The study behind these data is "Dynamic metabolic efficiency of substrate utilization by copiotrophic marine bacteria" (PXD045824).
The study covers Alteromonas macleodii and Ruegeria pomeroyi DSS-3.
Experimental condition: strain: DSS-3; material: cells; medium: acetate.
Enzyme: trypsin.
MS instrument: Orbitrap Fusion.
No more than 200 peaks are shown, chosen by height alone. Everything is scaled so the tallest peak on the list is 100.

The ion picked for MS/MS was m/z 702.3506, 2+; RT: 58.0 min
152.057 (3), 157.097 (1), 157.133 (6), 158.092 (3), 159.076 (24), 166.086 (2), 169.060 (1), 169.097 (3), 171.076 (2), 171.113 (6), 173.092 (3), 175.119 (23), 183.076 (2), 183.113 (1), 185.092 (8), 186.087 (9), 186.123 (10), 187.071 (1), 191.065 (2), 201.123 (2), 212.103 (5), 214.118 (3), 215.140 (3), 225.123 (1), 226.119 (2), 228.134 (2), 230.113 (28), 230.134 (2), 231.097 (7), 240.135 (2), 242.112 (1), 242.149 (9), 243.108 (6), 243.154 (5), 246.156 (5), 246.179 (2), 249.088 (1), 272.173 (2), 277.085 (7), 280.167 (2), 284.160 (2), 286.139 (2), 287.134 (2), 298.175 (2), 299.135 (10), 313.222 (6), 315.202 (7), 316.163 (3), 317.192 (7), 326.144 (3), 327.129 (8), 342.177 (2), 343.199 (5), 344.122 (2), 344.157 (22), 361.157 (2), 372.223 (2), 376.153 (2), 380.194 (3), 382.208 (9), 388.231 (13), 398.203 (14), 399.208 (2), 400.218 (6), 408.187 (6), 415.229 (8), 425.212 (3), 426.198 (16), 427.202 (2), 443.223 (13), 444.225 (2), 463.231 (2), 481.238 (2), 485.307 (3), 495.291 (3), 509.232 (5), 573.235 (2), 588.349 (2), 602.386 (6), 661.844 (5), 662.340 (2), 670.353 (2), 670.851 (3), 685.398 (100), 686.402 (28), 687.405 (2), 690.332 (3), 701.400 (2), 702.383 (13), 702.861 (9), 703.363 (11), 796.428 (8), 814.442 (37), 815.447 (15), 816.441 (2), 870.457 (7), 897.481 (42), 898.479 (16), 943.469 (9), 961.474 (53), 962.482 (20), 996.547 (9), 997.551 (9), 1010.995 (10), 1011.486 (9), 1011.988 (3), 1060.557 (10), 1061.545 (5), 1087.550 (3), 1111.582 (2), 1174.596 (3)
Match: TGANVM[Oxidation]EPSIAAAR
Assignment confidence: firm
Could also be: none
Theoretical neutral mass: 1402.6875 Da
Precursor mass error: -0.6 ppm
Matched intensity: 71%
Cleavages seen: 11 of 13
From protein: Methylmalonyl-CoA mutase (SPO0368, Q5LXF8)
Protein positions: 466-479
Taxon: Ruegeria pomeroyi
Fragment ions:
157.097  internal-PS-CO
158.092  y1-NH3
159.076  b2
175.119  y1
183.113  internal-SI-H2O
185.092  internal-PS
186.087  internal-AN
186.123  internal-NV-CO
201.123  internal-SI
212.103  b3-H2O
214.118  internal-NV
230.113  b3
243.108  internal-GAN
246.156  y2
249.088  internal-M[Oxidation]E-CO
277.085  internal-M[Oxidation]E
280.167  internal-PSI-H2O
298.175  internal-PSI
316.163  a4
317.192  y3
326.144  b4-H2O
327.129  b4-NH3
342.177  internal-GANV
343.199  y7++
344.157  b4
361.157  internal-NVM[Oxidation]
376.153  internal-VM[Oxidation]E
388.231  y4
415.229  a5
425.212  b5-H2O
426.198  b5-NH3
427.202  b5-NH3 isotope
443.223  b5
444.225  b5 isotope
481.238  y9++
573.235  b6-NH3
588.349  y6
670.353  p-CH4SO++
670.851  p-CH4SO++ isotope
685.398  y7
686.402  y7 isotope
687.405  y7 2nd isotope
796.428  y8-H2O
814.442  y8
815.447  y8 isotope
897.481  y9-CH4SO
898.479  y9-CH4SO isotope
943.469  y9-H2O
961.474  y9
962.482  y9 isotope
996.547  y10-CH4SO
997.551  y10-CH4SO isotope
1060.557  y10
1174.596  y11